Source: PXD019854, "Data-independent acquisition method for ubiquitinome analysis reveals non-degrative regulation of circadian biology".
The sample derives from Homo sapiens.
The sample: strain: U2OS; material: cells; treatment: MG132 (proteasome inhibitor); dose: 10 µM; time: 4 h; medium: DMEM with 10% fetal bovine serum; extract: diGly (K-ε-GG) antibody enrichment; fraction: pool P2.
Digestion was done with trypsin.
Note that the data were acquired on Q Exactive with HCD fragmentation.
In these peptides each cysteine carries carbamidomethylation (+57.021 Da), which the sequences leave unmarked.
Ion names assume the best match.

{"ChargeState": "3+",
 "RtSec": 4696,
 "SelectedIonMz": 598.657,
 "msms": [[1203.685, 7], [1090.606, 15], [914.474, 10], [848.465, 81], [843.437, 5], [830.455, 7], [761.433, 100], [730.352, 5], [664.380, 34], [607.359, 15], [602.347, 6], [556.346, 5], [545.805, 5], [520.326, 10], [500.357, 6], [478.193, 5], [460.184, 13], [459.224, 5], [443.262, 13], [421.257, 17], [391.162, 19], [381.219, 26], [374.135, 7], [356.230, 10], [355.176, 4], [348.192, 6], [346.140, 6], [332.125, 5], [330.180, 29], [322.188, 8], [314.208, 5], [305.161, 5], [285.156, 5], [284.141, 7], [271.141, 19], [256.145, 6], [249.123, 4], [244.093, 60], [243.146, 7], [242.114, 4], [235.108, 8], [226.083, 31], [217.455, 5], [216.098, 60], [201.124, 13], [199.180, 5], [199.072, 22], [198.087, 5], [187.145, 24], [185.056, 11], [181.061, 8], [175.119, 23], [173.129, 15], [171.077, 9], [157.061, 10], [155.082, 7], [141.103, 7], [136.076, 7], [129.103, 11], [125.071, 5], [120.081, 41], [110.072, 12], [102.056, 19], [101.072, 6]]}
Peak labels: 175.119: y1 +R, 322.188: y2 +F, 421.257: y3 +V, 520.326: y4 +V, 607.359: y5 +S, 664.380: y6 +G, 761.433: y7 +P, 381.219: y7^2, 848.465: y8 +S, 1090.606: y9 +K[GG], 545.805: y9^2, 1203.685: y10 +L, 602.347: y10^2, 244.093: b2 +NE, 391.162: b3 +F, 478.193: b4 +S, 305.161: y2-17, 830.455: y8-18, 226.083: b2-18, 374.135: b3-17, 460.184: b4-18, 216.098: a2, 155.082: int. PG, 173.129: int. SI-28, 201.124: int. SI, 235.108: int. FS, 242.114: int. SPG, 314.208: int. SIL, 330.180: int. K[GG]S, 348.192: int. FSI, 356.230: int. LK[GG], 443.262: int. LK[GG]S, 556.346: int. SILK[GG], 102.056: imm E, 120.081: imm F
Plausible peptides:
1) NEFSILK[GG]SPGSVVFR (confident, 99%)
Modifications: a diglycine remnant of ubiquitin on K7 | Elemental formula: C81H128N22O24 | Monoisotopic mass: 1792.9472 Da | Matched intensity: 75% | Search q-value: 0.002 | From protein: Renin receptor (ATP6AP2, O75787) | Location: 17-31 | Species: Homo sapiens | Precursor neutral mass: 1792.949 Da | Cleavage: one end was not made by the enzyme | Stretches of unproven order: N1-E2